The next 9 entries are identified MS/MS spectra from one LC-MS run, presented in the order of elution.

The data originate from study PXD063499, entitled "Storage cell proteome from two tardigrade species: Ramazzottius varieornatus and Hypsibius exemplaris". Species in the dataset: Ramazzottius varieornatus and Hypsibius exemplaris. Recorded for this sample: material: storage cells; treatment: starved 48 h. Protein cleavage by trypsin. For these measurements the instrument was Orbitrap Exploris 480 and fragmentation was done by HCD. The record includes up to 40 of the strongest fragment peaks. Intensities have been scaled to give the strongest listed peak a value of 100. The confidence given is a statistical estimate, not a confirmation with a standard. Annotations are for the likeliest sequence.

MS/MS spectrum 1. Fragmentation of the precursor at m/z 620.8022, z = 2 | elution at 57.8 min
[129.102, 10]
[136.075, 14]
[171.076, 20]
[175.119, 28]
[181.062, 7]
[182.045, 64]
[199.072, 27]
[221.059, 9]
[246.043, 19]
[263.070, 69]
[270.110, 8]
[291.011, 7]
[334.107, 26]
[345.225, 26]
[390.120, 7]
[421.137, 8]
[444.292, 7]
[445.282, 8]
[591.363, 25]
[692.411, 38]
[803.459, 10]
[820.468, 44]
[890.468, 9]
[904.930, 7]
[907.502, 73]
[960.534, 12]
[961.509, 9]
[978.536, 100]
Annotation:
  175.12 y1+ +R
  345.23 y3+ +AV
  444.29 y4+ +V
  591.36 y5+ +F
  692.41 y6+ +T
  820.47 y7+ +Q
  907.50 y8+ +S
  978.54 y9+ +A
  263.07 b2+ +DM[Oxidation]
  334.11 b3+ +A
  421.14 b4+ +S
  890.47 y8-NH3+
  960.53 y9-H2O+
  961.51 y9-NH3+
  199.07 b2-CH4SO+
  270.11 b3-CH4SO+
Top hit: DM[Oxidation]ASQTFVAVR
Match confidence: 99%
PTMs: oxidation on M2; Intensity explained: 73%; Residues whose order the peaks leave open: D1-M2, A9-V10

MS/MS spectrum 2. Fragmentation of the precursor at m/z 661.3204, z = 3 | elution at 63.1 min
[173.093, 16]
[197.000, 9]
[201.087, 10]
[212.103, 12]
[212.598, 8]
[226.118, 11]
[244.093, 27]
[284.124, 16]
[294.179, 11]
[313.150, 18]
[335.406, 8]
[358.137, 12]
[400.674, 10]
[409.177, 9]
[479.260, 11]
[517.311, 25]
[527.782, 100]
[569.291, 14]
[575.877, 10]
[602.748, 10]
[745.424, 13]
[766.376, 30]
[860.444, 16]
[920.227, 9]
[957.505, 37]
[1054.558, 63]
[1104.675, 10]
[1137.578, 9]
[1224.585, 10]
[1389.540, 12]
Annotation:
  517.31 y5+
  745.42 y7+ +EV
  860.44 y8+ +D
  957.51 y9+ +P
  479.26 y9++
  1054.56 y10+ +P
  527.78 y10++
  201.09 b2+ +EA
  284.12 b3-H2O+
  173.09 a2+
  212.10 internal NP
  244.09 internal EN
  313.15 internal PNT
Top hit: EATAENPNTPPDEVAASIR
Match confidence: 90%
PTMs: none; Intensity explained: 66%; Residues whose order the peaks leave open: E1-A2, T3-T9, E13-V14, A15-R19

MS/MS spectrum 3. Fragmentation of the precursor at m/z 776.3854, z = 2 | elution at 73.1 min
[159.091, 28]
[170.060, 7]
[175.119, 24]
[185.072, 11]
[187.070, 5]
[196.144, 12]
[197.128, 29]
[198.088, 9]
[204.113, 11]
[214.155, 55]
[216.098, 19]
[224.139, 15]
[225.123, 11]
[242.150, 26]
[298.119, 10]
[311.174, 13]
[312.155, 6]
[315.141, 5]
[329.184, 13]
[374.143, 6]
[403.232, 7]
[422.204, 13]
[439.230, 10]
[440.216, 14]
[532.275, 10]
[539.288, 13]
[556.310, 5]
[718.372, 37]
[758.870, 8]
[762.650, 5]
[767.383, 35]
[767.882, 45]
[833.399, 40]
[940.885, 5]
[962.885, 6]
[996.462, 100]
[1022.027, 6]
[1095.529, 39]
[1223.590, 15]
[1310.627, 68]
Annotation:
  175.12 y1+ +R
  403.23 y3+ +ID
  532.28 y4+ +E
  718.37 y6+ +SV
  833.40 y7+ +D
  996.46 y8+ +Y
  1095.53 y9+ +V
  1223.59 y10+ +Q
  1310.63 y11+ +S
  242.15 b2+ +QL
  329.18 b3+ +S
  556.31 b5+ +QV
  224.14 b2-H2O+
  225.12 b2-NH3+
  311.17 b3-H2O+
  312.16 b3-NH3+
  439.23 b4-H2O+
  440.22 b4-NH3+
  539.29 b5-NH3+
  214.16 a2+
  767.38 precursor-H2O++
  767.88 precursor-NH3++
  198.09 internal SQ-H2O
  216.10 internal SQ
Top hit: QLSQVYDSVEIDR
Match confidence: 99%
PTMs: none; Intensity explained: 79%; Residues whose order the peaks leave open: Q1-L2, S8-V9, I11-D12

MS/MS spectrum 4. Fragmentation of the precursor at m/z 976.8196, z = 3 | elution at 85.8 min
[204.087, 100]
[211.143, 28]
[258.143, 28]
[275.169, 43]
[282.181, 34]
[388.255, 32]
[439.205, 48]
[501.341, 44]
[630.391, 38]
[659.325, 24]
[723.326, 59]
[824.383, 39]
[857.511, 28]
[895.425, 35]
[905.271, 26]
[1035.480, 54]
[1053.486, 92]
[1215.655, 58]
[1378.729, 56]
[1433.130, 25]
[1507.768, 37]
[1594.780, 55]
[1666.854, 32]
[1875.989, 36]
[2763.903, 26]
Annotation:
  275.17 y2+ +QK
  388.26 y3+ +L
  501.34 y4+ +L
  630.39 y5+ +E
  857.51 y7+ +NI
  1215.66 y10+ +TQE
  1378.73 y11+ +Y
  1507.77 y12+ +E
  1594.78 y13+ +S
  1875.99 y16+ +PLA
  723.33 b8+
  824.38 b9+ +T
  895.43 b10+ +A
  1053.49 b12+ +GT
  258.14 y2-NH3+
  659.33 b8-CH4SO+
  439.21 b10-H2O++
  1035.48 b12-H2O+
  211.14 internal PL
  282.18 internal PLA
Top hit: M[Oxidation]HGGGPAVTAGTPLASEYTQENIELLQK
Match confidence: 90%
PTMs: oxidation on M1; Intensity explained: 81%; Residues whose order the peaks leave open: M1-V8, G11-T12, P13-A15, T19-E21, N22-I23, Q27-K28

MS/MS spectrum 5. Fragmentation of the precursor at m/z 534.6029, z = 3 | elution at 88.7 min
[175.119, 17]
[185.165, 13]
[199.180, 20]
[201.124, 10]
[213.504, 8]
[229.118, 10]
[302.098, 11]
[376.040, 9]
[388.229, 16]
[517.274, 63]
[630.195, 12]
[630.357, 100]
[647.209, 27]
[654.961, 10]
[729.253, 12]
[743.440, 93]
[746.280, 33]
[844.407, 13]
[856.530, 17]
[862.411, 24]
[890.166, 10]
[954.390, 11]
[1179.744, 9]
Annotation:
  175.12 y1+ +R
  388.23 y3+ +NV
  517.27 y4+ +E
  630.36 y5+ +L
  743.44 y6+ +L
  856.53 y7+ +I
  647.21 b6+
  746.28 b7+ +V
  729.25 b7-NH3+
  201.12 internal EV-CO
  229.12 internal EV
  302.10 internal DGE
Top hit: NAC[Carbamidomethyl]DGEVILLENVR
Match confidence: 99%
PTMs: carbamidomethylation on C3; Intensity explained: 75%; Residues whose order the peaks leave open: N1-E6, N12-V13

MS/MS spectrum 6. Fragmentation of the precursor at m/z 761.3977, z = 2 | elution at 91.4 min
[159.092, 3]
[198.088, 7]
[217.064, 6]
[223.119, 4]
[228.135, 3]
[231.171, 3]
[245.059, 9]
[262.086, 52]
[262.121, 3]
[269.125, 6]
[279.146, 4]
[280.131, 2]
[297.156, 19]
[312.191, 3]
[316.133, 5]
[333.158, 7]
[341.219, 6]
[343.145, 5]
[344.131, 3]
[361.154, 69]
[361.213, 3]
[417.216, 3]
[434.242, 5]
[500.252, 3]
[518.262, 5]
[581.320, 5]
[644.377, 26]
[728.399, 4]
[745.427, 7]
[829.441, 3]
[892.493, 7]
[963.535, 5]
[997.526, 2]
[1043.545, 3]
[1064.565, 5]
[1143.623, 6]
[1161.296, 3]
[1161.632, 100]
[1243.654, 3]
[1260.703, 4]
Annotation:
  434.24 y3+ +TWK
  644.38 y5+ +PI
  745.43 y6+ +T
  892.49 y7+ +F
  963.54 y8+ +A
  1161.63 y10+ +PT
  581.32 y10++
  1260.70 y11+ +V
  262.09 b2+ +M[Oxidation]N
  361.15 b3+ +V
  417.22 y3-NH3+
  728.40 y6-NH3+
  1143.62 y10-H2O+
  198.09 b2-CH4SO+
  245.06 b2-NH3+
  297.16 b3-CH4SO+
  343.15 b3-H2O+
  344.13 b3-NH3+
  333.16 a3+
  312.19 internal TPI
  518.26 internal PTAFT
  159.09 immonium W
Top hit: M[Oxidation]NVPTAFTPITWK
Match confidence: 90%
PTMs: oxidation on M1; Intensity explained: 84%; Residues whose order the peaks leave open: M1-N2, P4-T5, P9-I10, T11-K13

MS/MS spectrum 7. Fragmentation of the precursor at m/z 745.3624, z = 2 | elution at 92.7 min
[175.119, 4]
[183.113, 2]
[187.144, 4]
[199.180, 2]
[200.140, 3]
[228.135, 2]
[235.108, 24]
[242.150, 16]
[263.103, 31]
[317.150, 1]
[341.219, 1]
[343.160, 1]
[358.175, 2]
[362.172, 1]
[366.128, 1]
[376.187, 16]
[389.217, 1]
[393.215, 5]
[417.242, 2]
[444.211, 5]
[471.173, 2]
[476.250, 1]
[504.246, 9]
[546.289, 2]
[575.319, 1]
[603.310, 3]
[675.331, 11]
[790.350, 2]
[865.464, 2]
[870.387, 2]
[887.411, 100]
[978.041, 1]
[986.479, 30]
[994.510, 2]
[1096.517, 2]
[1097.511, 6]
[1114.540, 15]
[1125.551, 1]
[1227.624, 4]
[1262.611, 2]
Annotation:
  175.12 y1+ +R
  417.24 y3+ +IE
  546.29 y4+ +E
  675.33 y5+ +E
  887.41 y7+ +PD
  444.21 y7++
  986.48 y8+ +V
  1114.54 y9+ +Q
  1227.62 y10+ +L
  263.10 b2+ +DF
  376.19 b3+ +L
  504.25 b4+ +Q
  603.31 b5+ +V
  870.39 y7-NH3+
  1097.51 y9-NH3+
  358.18 b3-H2O+
  235.11 a2+
  476.25 a4+
  575.32 a5+
  200.14 internal QV-CO
  228.14 internal QV
  242.15 internal LQ
  341.22 internal LQV
  389.22 internal FLQ
  471.17 internal PDEE
Top hit: DFLQVPDEEIER
Match confidence: 99%
PTMs: none; Intensity explained: 91%; Residues whose order the peaks leave open: D1-F2, P6-D7, I10-E11
Likely interfering peptide: SDYMETVEFIEK (2+), giving b3+ 366.13, y7+ 865.46, y8+ 994.51, y9+ 1125.55

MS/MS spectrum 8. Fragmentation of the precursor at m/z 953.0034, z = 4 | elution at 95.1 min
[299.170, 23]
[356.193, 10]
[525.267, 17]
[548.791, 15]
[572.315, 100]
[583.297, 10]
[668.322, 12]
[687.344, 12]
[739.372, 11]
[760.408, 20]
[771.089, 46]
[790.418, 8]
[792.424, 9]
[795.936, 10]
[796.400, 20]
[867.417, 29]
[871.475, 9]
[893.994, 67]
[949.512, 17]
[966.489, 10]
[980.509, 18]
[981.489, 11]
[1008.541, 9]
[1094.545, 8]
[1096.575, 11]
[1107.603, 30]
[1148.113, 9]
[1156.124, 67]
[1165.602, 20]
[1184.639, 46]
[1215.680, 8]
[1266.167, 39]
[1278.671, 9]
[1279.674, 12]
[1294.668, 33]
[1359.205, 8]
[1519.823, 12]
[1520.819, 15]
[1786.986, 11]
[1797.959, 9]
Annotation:
  572.32 y6+
  687.34 y7+ +D
  871.48 y9+ +AL
  1096.58 y11+ +PQ
  548.79 y11++
  1294.67 y13+ +PT
  1519.82 y15+ +PK
  760.41 y15++
  795.94 y16++ +A
  1786.99 y18+ +PV
  893.99 y18++
  1008.54 y20++ +TQ
  1107.60 y22++ +PT
  1156.12 y23++ +P
  771.09 y23+++
  1184.64 y24++ +G
  1266.17 y25++ +Y
  299.17 b3+ +GLQ
  739.37 b7+
  867.42 b9+ +AG
  966.49 b10+ +V
  1094.55 b11+ +Q
  1165.60 b12+ +A
  1278.67 b13+ +I
  949.51 y19-NH3++
  356.19 internal AGVQ
  525.27 internal PPTTQ
  1279.67 b13+ M+1
  1520.82 y15+ M+1
Top hit: GLQPDDIAGVQAIYGPPTTQPVAPKPTPQALDPSAAAR
Match confidence: 99%
PTMs: none; Intensity explained: 85%; Residues whose order the peaks leave open: G1-Q3, P4-I7, A8-G9, P17-T18, T19-Q20, P21-V22, P24-K25, P26-T27, P28-Q29, A30-L31, P33-R38

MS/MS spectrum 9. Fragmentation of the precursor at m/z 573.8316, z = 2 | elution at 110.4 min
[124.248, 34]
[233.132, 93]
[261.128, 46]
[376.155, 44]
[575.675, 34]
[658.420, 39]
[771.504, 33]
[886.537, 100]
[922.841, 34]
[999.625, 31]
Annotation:
  658.42 y6+
  771.50 y7+ +L
  886.54 y8+ +D
  999.63 y9+ +L
  261.13 b2+ +M[Oxidation]L
  376.16 b3+ +D
  233.13 a2+
Top hit: M[Oxidation]LDLLTVLGR
Match confidence: 90%
PTMs: oxidation on M1; Intensity explained: 79%; Residues whose order the peaks leave open: L5-R10